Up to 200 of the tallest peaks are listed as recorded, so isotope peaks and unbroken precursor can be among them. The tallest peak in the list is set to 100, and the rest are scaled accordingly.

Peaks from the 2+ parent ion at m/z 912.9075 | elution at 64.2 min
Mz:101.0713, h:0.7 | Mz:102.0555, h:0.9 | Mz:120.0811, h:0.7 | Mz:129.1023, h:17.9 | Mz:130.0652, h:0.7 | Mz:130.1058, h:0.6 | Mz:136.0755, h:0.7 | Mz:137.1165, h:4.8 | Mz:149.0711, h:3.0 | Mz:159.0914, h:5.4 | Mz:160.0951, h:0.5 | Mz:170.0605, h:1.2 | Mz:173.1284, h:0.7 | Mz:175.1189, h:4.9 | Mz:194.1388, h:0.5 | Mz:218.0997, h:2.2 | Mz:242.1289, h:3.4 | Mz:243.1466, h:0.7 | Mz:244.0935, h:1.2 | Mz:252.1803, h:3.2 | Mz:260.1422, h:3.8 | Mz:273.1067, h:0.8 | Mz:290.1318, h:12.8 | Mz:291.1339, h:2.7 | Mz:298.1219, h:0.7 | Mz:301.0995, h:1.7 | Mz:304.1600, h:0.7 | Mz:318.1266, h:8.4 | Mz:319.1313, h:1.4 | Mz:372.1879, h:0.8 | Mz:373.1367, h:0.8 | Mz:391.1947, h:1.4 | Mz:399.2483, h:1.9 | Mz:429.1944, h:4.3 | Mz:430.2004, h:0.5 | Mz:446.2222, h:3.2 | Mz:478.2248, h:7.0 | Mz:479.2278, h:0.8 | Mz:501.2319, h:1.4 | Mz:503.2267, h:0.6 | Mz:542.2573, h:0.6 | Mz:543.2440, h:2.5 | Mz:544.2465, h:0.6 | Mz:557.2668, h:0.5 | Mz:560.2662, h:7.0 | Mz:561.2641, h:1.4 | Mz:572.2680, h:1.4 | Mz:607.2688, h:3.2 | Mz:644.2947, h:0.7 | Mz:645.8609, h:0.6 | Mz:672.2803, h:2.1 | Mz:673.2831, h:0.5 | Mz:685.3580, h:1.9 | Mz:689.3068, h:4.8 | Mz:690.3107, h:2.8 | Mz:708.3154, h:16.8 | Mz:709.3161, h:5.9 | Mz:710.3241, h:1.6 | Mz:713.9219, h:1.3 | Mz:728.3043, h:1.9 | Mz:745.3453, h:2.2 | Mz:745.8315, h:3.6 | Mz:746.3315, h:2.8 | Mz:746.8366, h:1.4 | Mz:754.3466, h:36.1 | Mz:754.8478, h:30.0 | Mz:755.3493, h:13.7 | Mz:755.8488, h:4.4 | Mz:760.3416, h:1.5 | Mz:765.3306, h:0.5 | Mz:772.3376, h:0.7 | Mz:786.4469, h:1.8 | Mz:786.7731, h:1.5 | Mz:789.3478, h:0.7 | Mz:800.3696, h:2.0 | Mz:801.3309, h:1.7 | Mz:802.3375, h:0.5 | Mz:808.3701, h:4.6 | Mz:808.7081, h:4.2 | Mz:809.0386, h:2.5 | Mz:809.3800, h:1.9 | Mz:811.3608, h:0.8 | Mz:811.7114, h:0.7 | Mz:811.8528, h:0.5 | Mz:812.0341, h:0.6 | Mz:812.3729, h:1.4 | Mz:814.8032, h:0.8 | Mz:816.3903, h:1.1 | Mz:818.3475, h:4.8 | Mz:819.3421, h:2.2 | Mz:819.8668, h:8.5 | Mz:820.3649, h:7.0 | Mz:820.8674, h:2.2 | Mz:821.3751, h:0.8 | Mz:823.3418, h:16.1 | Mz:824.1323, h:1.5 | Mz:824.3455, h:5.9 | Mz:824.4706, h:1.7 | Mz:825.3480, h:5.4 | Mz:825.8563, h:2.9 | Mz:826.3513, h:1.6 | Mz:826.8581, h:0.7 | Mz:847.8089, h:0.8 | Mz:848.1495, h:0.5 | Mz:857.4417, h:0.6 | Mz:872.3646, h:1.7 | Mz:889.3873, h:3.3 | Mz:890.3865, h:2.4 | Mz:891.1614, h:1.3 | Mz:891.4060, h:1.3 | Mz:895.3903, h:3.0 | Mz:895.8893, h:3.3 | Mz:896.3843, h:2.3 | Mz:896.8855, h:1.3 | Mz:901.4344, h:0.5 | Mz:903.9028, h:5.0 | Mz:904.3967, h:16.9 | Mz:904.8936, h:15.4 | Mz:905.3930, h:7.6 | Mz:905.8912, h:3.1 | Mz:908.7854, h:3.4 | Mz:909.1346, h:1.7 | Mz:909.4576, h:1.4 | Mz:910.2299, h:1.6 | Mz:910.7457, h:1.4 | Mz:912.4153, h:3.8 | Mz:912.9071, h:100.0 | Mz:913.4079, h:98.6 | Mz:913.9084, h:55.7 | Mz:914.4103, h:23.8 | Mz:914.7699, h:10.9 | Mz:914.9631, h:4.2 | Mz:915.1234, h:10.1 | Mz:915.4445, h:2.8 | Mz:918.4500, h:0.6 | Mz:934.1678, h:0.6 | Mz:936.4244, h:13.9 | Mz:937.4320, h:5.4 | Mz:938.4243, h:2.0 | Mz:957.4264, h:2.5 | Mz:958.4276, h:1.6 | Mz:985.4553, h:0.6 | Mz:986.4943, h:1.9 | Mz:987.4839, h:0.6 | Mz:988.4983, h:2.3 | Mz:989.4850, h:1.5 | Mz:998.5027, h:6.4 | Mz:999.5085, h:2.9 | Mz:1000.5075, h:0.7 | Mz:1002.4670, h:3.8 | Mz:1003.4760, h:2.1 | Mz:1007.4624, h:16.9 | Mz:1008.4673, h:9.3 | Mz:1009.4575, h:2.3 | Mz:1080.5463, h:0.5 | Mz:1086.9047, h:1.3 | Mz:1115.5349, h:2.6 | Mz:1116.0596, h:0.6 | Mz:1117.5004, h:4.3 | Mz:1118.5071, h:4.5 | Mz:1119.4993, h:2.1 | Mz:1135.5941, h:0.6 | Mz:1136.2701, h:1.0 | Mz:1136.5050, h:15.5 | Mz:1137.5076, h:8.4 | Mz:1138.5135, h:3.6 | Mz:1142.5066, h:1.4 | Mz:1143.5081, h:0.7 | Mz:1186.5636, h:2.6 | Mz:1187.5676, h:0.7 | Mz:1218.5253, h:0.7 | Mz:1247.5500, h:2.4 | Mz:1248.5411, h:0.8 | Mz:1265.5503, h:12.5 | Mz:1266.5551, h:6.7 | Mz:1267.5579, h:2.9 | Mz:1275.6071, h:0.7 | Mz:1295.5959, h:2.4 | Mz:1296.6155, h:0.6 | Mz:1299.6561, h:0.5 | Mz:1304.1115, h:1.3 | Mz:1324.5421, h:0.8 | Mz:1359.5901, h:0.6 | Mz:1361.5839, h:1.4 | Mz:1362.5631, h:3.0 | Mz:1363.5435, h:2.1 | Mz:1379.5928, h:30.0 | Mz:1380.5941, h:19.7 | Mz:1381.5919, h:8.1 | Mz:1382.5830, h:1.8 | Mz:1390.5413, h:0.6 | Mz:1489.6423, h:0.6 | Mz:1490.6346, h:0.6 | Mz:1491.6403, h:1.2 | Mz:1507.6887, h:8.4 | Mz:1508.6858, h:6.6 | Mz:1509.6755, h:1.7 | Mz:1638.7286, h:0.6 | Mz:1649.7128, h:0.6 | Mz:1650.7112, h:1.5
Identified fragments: imm. E at 102.0555 | imm. W at 159.0914 | imm. W M+1 at 160.0951 | y1 at 175.1189 | int(KN) at 243.1466 | int(NE) at 244.0935 | int(MK) at 260.1422 | a2 at 290.1318 | a2 M+1 at 291.1339 | y2 at 304.1600 | b2 at 318.1266 | b2 M+1 at 319.1313 | int(KNE) at 372.1879 | int(NEE) at 373.1367 | y3 at 391.1947 | b3-NH3 at 429.1944 | b3-NH3 M+1 at 430.2004 | b3 at 446.2222 | y4 at 478.2248 | y4 M+1 at 479.2278 | int(KNEE) at 501.2319 | int(MKNE) at 503.2267 | b4-H2O at 542.2573 | b4 at 560.2662 | y5 at 607.2688 | b5-NH3 at 672.2803 | b5-NH3 M+1 at 673.2831 | b5 at 689.3068 | b5 M+1 at 690.3107 | y6 at 708.3154 | y6 M+1 at 709.3161 | y6 M+2 at 710.3241 | y13-H2O²⁺ at 745.3453 | y13-NH3²⁺ at 745.8315 | y13-NH3²⁺ M+1 at 746.3315 | y13-NH3²⁺ M+2 at 746.8366 | y13²⁺ at 754.3466 | y13²⁺ M+1 at 754.8478 | y13²⁺ M+2 at 755.3493 | y13²⁺ M+3 at 755.8488 | b6-NH3 at 801.3309 | b6-NH3 M+1 at 802.3375 | y14-NH3²⁺ at 811.3608 | b6 at 818.3475 | y14²⁺ at 819.8668 | y14²⁺ M+1 at 820.3649 | y14²⁺ M+2 at 820.8674 | y14²⁺ M+3 at 821.3751 | y7 at 823.3418 | y7 M+1 at 824.3455 | y7 M+2 at 825.3480 | y7 M+3 at 826.3513 | b7-NH3 at 872.3646 | b7 at 889.3873 | b7 M+1 at 890.3865 | precursor-H2O²⁺ at 903.9028 | precursor-NH3²⁺ at 904.3967 | precursor-NH3²⁺ M+1 at 904.8936 | precursor-NH3²⁺ M+2 at 905.3930 | precursor-NH3²⁺ M+3 at 905.8912 | precursor²⁺ at 912.9071 | precursor²⁺ M+1 at 913.4079 | precursor²⁺ M+2 at 913.9084 | precursor²⁺ M+3 at 914.4103 | y8 at 936.4244 | y8 M+1 at 937.4320 | b8 at 1002.4670 | b8 M+1 at 1003.4760 | y9 at 1007.4624 | y9 M+1 at 1008.4673 | b9 at 1117.5004 | b9 M+1 at 1118.5071 | y10 at 1136.5050 | y10 M+1 at 1137.5076 | y10 M+2 at 1138.5135 | y11 at 1265.5503 | y11 M+1 at 1266.5551 | y11 M+2 at 1267.5579 | y12-H2O at 1361.5839 | y12-NH3 at 1362.5631 | y12 at 1379.5928 | y12 M+1 at 1380.5941 | y12 M+2 at 1381.5919 | y13 at 1507.6887 | y13 M+1 at 1508.6858 | y14 at 1638.7286
Top candidate: WMKNEEALDTESSER [firm]
Elemental formula: C75H117N21O30S
Error: +0.5 ppm
Share of listed intensity explained: 79%
Bonds covered: 14 of 14
From protein: Neogenin (NEO1, Q92859)
Position in protein: 282-296
Protein's organism: Homo sapiens

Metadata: The sample analysed here came from Homo sapiens. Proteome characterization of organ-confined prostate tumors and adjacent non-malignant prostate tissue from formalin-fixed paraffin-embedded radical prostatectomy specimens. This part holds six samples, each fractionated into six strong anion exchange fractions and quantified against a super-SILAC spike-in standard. The peptides result from digestion with trypsin. Fragmentation method: HCD.